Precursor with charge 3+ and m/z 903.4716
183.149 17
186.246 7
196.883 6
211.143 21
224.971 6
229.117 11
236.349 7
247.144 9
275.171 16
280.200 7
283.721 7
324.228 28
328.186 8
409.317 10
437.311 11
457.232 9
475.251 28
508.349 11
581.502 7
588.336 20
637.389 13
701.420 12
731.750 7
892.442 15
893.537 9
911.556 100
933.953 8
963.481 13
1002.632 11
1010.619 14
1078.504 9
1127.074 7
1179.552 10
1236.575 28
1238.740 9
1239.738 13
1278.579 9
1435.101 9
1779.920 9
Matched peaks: 275.171 y3 +AGK; 475.251 y5 +AE; 588.336 y6 +I; 701.420 y7 +L; 911.556 y9 +PL; 1010.619 y10 +V; 1238.740 y12 +DL; 892.442 b8; 963.481 b9 +A; 1078.504 b10 +D; 1179.552 b11 +T; 1236.575 b12 +G; 893.537 y9-H2O; 183.149 int PL-CO; 211.143 int PL; 229.117 int LD; 324.228 int PLL; 328.186 int DLV; 437.311 int PLLI; 508.349 int PLLIA; 637.389 int PLLIAE; 1239.738 y12 isotope
Possible sequences: {"KTASLDEFADTGYADLVPLLIAEAGK": "90%"}
Calculated monoisotopic mass: 2707.3956 Da
Backbone bonds with an ion: 12 of 25
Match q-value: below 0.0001
Taxon: Chlorobaculum tepidum
Precursor neutral mass: 2707.393 Da

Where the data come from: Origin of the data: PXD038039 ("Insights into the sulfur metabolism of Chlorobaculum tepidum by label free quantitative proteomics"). Organism(s): Chlorobaculum tepidum TLS. Sample conditions: material: whole cell lysate; time: 40 hours post incubation. The enzyme used for digestion was trypsin. The spectra were recorded with HCD fragmentation.